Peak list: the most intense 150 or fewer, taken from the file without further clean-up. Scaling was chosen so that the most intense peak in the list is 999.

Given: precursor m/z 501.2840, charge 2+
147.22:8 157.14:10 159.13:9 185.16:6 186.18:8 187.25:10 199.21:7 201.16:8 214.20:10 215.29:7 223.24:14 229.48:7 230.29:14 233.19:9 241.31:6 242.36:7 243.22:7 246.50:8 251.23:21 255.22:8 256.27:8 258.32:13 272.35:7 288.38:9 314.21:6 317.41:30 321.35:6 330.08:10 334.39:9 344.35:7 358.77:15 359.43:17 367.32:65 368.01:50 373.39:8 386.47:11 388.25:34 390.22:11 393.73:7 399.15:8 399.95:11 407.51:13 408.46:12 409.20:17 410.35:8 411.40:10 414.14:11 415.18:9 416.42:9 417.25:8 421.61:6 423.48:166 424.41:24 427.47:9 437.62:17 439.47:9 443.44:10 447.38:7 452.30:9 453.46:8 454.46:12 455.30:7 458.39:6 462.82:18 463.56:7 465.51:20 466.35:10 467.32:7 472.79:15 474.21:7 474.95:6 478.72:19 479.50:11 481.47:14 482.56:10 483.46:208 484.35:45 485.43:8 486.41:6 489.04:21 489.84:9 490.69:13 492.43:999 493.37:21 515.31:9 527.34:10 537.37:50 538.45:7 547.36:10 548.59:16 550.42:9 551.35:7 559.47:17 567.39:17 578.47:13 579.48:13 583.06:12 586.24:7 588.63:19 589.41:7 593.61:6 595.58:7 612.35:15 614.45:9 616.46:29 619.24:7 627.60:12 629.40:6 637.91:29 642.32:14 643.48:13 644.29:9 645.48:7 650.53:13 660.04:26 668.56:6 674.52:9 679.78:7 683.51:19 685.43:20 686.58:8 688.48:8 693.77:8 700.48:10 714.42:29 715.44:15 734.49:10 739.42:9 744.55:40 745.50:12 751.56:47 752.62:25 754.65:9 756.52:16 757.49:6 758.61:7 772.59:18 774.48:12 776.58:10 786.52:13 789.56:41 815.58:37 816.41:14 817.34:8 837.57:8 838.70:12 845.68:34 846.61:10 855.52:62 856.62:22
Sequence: GVTQDLAAVK (99%)
Modified residues: none
Calculated mass: 1000.5553 Da
Precursor mass error: -1.9 ppm
Share of listed intensity explained: 49%
Backbone bonds with an ion: 6 of 9
Observed mass: 1000.553 Da
Order not shown by the fragments: G1-V2, D5-L6, A8-V9
Identified fragments:
- precursor-H2O++, 492.43
- b5-H2O or y5-H2O, 483.46
- y8++, 423.48
- b9, 855.52
- y7, 744.55
- y8, 845.68
- y4, 388.25
- y3, 317.41
- y6, 616.46
- b9 M+1, 856.62
- b7, 685.43
- y7 M+1, 745.50
- y8 M+1, 846.61
- b7 M+1, 686.58

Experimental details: The study's record names Bathymodiolus thermophilus and Bathymodiolus azoricus. Conditions of this sample: material: gill tissue. Protease used: trypsin. Fragment m/z values are accurate only to about 0.5.